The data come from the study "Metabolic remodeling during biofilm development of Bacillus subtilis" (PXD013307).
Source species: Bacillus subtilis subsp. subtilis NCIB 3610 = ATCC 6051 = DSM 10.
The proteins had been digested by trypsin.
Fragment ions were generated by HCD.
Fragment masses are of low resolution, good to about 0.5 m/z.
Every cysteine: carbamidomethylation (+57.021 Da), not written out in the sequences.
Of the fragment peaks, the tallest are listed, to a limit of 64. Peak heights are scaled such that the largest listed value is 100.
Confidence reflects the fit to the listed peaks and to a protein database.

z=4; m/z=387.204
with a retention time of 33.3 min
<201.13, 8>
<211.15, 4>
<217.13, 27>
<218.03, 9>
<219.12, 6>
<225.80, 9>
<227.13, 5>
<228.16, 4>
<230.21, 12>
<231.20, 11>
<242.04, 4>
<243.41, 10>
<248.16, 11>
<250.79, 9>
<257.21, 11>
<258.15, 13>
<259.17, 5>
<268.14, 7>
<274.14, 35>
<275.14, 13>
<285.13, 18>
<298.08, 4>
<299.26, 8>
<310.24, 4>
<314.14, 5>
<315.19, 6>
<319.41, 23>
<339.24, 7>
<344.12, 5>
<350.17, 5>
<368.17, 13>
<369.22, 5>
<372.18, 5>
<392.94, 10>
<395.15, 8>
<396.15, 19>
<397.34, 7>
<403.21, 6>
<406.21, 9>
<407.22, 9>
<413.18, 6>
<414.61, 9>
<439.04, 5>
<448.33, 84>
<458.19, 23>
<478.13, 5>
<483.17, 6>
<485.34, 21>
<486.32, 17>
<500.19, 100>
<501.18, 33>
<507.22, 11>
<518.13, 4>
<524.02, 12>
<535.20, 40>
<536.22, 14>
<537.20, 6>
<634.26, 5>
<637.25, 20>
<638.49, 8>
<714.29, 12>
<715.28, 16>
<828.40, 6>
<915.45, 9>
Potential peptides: {"KWYGVQFHPEVR": "99%"}
Modifications: none
Chemical formula: C74H104N20O17
Matched intensity: 36%
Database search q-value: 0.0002
Protein: GMP synthase [glutamine-hydrolyzing] (guaA, P29727)
Position in protein: 165-176
Organism: Bacillus subtilis
Order not fixed by the main ion series: K1-W2, V11-R12
Marked peaks: 250.79 is y(4)++; 268.14 is b(4)++; 274.14 is y(2); 298.08 is b(2)-NH3; 315.19 is b(2); 392.94 is y(6)++; 403.21 is y(3); 478.13 is b(3); 483.17 is y(4)-NH3; 500.19 is y(4); 501.18 is y(4) iso1; 507.22 is a(4); 518.13 is b(4)-NH3; 524.02 is b(8)++; 535.20 is b(4) or y(9)++; 634.26 is b(5); 637.25 is y(5)